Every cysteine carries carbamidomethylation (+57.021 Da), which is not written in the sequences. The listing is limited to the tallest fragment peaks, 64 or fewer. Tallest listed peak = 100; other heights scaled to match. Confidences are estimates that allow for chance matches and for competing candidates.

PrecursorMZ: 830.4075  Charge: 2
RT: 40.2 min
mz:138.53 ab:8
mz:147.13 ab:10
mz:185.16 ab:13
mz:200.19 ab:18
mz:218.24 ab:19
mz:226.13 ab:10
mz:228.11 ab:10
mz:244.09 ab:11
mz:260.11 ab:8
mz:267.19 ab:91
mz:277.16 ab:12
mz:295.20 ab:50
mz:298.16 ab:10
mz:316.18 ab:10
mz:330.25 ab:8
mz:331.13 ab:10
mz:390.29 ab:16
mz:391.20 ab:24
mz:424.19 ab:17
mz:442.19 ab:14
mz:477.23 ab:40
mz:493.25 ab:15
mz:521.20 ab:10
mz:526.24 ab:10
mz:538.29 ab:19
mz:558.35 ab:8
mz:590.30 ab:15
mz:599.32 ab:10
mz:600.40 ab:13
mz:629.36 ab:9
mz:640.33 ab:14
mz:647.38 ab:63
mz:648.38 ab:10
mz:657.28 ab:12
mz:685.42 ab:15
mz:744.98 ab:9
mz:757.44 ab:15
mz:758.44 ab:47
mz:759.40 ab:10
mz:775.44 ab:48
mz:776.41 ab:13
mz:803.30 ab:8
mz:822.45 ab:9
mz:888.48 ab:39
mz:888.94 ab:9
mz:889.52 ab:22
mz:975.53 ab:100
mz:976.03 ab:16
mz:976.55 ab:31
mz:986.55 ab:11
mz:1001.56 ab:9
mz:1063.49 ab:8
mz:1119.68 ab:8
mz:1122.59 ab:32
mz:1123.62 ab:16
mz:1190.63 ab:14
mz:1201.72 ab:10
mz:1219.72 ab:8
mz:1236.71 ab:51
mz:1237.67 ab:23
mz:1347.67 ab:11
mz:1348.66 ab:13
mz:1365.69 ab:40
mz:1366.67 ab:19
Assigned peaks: 147.13 [y1 +K]; 218.24 [y2 +A]; 390.29 [y4 +GD]; 477.23 [y5 +S]; 590.30 [y6 +L]; 647.38 [y7 +G]; 775.44 [y8 +Q]; 888.48 [y9 +I]; 975.53 [y10 +S]; 1122.59 [y11 +F]; 1236.71 [y12 +N]; 1365.69 [y13 +E]; 295.20 [b2 +FF]; 424.19 [b3 +E]; 538.29 [b4 +N]; 685.42 [b5 +F]; 200.19 [y2-H2O]; 316.18 [y3-NH3]; 629.36 [y7-H2O]; 758.44 [y8-NH3]; 1347.67 [y13-H2O]; 1348.66 [y13-NH3]; 277.16 [b2-H2O]; 521.20 [b4-NH3]; 267.19 [a2]; 657.28 [a5]; 648.38 [y7 13C]; 759.40 [y8-NH3 13C]; 776.41 [y8 13C]; 1123.62 [y11 13C]; 1237.67 [y12 13C]; 1366.67 [y13 13C]
Call: FFENFSIQGLSGDAK, 99%
Mods: none; Elemental formula: C76H110N18O24; Monoisotopic mass: 1658.7940 Da; Precursor mass error: +3.9 ppm; Matched intensity: 70%; Backbone bonds with an ion: 12 of 14; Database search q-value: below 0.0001; Order not fixed by the main ion series: G12-D13

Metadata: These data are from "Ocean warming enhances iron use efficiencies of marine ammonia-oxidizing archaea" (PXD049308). Taxon: Nitrosopumilus maritimus SCM1. Experimental condition: strain: SCM1; material: whole cells; medium: trace metal clean medium with 1 mM ammonia. enzyme=trypsin. Tandem mass spectra were obtained on Orbitrap Fusion. Expect fragment mass errors of up to 0.5 m/z.